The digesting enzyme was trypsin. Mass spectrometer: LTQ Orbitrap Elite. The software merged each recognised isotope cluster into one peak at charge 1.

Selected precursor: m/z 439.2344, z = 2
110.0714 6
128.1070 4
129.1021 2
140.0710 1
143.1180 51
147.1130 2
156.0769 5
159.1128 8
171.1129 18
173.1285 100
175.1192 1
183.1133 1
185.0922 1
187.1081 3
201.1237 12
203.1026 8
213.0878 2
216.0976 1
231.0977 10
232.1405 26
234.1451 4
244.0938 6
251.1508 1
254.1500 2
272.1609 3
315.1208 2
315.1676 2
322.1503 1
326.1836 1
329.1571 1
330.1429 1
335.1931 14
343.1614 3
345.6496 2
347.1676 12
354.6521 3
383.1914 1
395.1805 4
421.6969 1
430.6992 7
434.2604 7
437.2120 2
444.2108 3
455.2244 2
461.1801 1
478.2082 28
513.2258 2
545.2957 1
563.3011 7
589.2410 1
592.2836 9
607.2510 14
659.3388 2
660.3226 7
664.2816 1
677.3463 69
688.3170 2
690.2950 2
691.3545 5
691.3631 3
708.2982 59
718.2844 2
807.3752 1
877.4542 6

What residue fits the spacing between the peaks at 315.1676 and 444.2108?
The peaks are 129.0432 apart, matching glutamate (E) with residue mass 129.0426.

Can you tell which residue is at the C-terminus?
Lysine, K.

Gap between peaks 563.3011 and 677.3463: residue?
The step is 114.0452; asparagine (N) has residue mass 114.0429 and matches it.

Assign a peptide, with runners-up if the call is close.
SINEVTSK
Confidence in the match: 99%

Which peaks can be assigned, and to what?
y1	147.11
y2	234.15
y3	335.19
y4	434.26
y5	563.30
y6	677.35
b2	201.12
b3	315.17
b4	444.21
y1-H2O	129.10
y5-H2O	545.30
y6-H2O	659.34
y6-NH3	660.32
b2-H2O	183.11
a2	173.13
internal NE-CO	216.10
internal NE	244.09
internal NEV	343.16

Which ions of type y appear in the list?
y1, y2, y3, y4, y5 and y6.